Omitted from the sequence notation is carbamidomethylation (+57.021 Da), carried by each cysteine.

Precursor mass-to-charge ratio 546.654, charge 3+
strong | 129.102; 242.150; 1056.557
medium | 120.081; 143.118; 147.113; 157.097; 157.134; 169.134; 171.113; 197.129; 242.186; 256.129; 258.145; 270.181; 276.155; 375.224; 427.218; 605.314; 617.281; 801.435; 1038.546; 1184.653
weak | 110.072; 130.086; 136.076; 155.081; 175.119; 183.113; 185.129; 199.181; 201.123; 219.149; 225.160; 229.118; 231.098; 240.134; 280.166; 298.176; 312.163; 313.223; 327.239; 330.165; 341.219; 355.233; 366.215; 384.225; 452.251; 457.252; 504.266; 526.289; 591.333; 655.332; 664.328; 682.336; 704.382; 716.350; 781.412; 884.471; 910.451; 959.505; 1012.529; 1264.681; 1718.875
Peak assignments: a2 = 129.102 | y1-17 = 130.086 | int GL-28 = 143.118 | y1 = 147.113 | int PG = 155.081 | b2 = 157.097 | int LA-28 = 157.134 | int PV-28 = 169.134 | int GL = 171.113 | int VT-18 = 183.113 | int LA = 185.129 | int PV = 197.129 | int VT = 201.123 | int EV = 229.118 | int TE = 231.098 | int GLA = 242.150 | a3 = 242.186 | int PGT = 256.129 | y2-18 = 258.145 | b3 = 270.181 | y2 = 276.155 | int TPV-18 = 280.166 | int TPV = 298.176 | a4 = 313.223 | int VTE = 330.165 | b4 = 341.219 | int GLAI = 355.233 | y3 = 375.224 | int KPGT = 384.225 | int PVTE = 427.218 | int PGTPV = 452.251 | y4 = 504.266 | int PVTEV = 526.289 | y5 = 605.314 | int PVTEVE = 655.332 | y6 = 704.382 | y7 = 801.435 | y8-18 = 884.471 | y9 = 959.505 | y10-18 = 1038.546 | y10 = 1056.557 | y11 = 1184.653
First choice: VGLAIKPGTPVTEVEK, 0.99
Calculated mass: 1636.9400 Da; Share of listed intensity explained: 81%; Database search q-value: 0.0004; Precursor neutral mass: 1636.940 Da; Residues the ladder does not order: V1-G2, G8-T9

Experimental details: Species in the dataset: Spodoptera frugiperda and Trichoplusia ni. Recorded for this sample: strain: Sf21; material: cells; extract: tryptic peptides, high pH reversed-phase prefractionated; method: MaxQuant Andromeda peak list, HCD FTMS. Proteins were subjected to digestion with trypsin. Note that fragments of known charge are reported as if singly charged.